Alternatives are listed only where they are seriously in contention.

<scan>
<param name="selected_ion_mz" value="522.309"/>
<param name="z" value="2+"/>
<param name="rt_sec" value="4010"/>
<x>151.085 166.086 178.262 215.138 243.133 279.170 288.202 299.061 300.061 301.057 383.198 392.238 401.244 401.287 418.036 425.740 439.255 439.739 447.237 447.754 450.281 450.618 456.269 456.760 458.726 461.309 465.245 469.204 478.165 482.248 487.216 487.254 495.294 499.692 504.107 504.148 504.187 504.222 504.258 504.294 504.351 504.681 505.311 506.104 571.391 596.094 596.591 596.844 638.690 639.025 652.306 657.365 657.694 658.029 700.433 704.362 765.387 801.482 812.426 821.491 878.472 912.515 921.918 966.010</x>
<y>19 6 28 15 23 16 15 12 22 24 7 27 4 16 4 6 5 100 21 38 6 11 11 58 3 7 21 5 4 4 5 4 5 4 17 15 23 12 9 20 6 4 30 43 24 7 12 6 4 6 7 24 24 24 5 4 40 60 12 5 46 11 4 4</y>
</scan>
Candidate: LETEGLLRI
Est. probability: 99%
Modifications: none | Theoretical neutral mass: 1042.6023 Da | Explained intensity: 28% | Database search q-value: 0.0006 | Stretches of unproven order: L1-E2, G5-L6
Assignments:
215.138: a2
243.133: b2
288.202: y2
392.238: y7-18^2
401.244: y7^2
401.287: y3
447.754: b8-18^2
456.760: b8^2
571.391: y5
700.433: y6
801.482: y7
912.515: b8

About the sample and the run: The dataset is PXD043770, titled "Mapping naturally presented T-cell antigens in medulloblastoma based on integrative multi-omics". Sample origin: Homo sapiens. Conditions of this sample: material: brain tumor tissue; clinical group: medulloblastoma; extract: HLA class I immunoprecipitation (W6/32). No enzymatic digestion preceded the measurement of these peptides. Fragment spectra were generated by CID and measured on Orbitrap Fusion Lumos.